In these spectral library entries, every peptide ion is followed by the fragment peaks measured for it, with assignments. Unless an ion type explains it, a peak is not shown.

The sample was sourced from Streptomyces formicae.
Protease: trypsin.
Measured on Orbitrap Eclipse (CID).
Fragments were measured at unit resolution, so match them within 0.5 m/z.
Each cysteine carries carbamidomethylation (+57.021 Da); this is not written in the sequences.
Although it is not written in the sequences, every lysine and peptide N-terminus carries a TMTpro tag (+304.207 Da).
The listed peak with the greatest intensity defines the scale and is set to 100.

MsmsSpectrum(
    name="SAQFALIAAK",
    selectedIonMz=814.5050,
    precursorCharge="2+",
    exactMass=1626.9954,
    ions={922.58: (100, "b6"), 1106.57: (96, "b8"), 451.29: (94, "y1"), 1035.61: (88, "b7"), 522.32: (68, "y2"), 706.46: (67, "y4"), 593.24: (60, "y3"), 1177.67: (53, "b9"), 1037.70: (46, "y7"), 738.54: (41, "b4"), 805.47: (41, "parent-H2O²⁺")}
)
Confidence: 0.99

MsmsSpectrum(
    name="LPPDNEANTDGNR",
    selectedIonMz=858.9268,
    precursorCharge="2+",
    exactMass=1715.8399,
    ions={1299.53: (100, "y12"), 418.28: (41, "b1"), 1300.59: (19, "y12 iso1"), 650.28: (18, "y12²⁺"), 990.40: (15, "y9"), 1371.69: (12, "b10"), 727.47: (9, "b4"), 346.08: (8, "y3"), 390.27: (8, "a1"), 1282.48: (8, "y12-NH3"), 1281.52: (5, "y12-H2O"), 850.16: (5, "parent-H2O²⁺"), 1105.48: (4, "y10"), 747.34: (3, "y7"), 1202.60: (3, "y11"), 970.55: (3, "b6"), 1542.66: (2, "b12"), 419.28: (2, "b1 iso1"), 991.36: (2, "y9 iso1"), 1372.73: (1, "b10 iso1"), 676.29: (1, "y6")}
)
Confidence: 0.99

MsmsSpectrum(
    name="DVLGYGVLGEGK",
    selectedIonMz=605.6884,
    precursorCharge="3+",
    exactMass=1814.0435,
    ions={561.26: (100, "b8²⁺"), 508.33: (62, "y2"), 451.30: (50, "y1"), 694.38: (45, "y4"), 504.81: (43, "b7²⁺"), 654.39: (33, "b10²⁺"), 909.47: (29, "b6"), 589.81: (28, "b9²⁺"), 682.79: (21, "b11²⁺"), 1008.55: (18, "b7"), 637.32: (18, "y3"), 404.36: (14, "y5²⁺"), 509.41: (9, "y2 iso1"), 1009.51: (9, "b7 iso1"), 852.40: (7, "b5"), 695.33: (7, "y4 iso1"), 452.28: (6, "y1 iso1")}
)
Confidence: 0.99

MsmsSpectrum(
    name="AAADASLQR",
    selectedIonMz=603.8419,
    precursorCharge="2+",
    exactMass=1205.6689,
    ions={574.34: (100, "y5"), 633.32: (82, "b4"), 831.43: (13, "y8"), 594.74: (11, "parent-H2O²⁺"), 376.23: (10, "b1"), 1032.56: (9, "b8"), 791.37: (7, "b6"), 575.33: (6, "y5 iso1"), 634.25: (6, "b4 iso1"), 704.34: (6, "b5"), 447.23: (6, "b2"), 904.39: (4, "b7"), 518.32: (3, "b3"), 760.34: (3, "y7"), 886.41: (3, "b7-H2O"), 1033.48: (2, "b8 iso1"), 503.27: (2, "y4"), 689.40: (2, "y6"), 773.35: (2, "b6-H2O"), 832.40: (2, "y8 iso1"), 348.27: (2, "a1"), 175.01: (2, "y1")}
)
Confidence: 0.99